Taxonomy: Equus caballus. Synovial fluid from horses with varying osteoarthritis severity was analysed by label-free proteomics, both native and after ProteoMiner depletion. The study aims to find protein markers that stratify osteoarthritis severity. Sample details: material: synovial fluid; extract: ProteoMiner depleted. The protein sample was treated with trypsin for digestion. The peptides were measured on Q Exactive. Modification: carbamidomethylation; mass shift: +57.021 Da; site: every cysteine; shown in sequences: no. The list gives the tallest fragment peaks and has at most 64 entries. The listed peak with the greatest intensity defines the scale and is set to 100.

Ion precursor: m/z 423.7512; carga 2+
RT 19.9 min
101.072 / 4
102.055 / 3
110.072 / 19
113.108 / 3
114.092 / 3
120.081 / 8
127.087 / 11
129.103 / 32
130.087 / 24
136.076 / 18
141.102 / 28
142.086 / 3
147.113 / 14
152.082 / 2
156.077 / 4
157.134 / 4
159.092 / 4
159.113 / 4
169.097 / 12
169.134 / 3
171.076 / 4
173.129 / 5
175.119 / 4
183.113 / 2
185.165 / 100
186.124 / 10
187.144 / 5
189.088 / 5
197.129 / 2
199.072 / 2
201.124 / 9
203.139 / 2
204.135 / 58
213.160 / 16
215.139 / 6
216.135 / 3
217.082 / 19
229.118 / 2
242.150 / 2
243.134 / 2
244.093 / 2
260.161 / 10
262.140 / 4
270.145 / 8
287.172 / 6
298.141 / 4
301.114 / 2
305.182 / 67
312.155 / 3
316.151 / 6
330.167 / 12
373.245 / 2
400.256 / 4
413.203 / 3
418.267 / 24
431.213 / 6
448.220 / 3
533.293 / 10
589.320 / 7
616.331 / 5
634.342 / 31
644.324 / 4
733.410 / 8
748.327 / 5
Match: LVTLDASK (confidence 0.95)
Calculated mass: 845.4858 Da | Error: +2.4 ppm | Explained intensity: 52% | Cleavages seen: 5 of 7 | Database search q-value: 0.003 | Observed mass: 845.488 Da | Cleavage: one end was not made by the enzyme
Annotated peaks: y1-H2O+ 129.103, y1-NH3+ 130.087, y1+ 147.113, internal VT-CO 173.129, internal VT-H2O 183.113, a2+ 185.165, internal TL-CO 187.144, internal TL-H2O 197.129, internal VT 201.124, b2+ 213.160, internal TL 215.139, y2-H2O+ 216.135, internal LD 229.118, y3-H2O+ 287.172, y3+ 305.182, internal TLD-H2O 312.155, internal TLD 330.167, y5+ 533.293, y6-H2O+ 616.331, y6+ 634.342, y7+ 733.410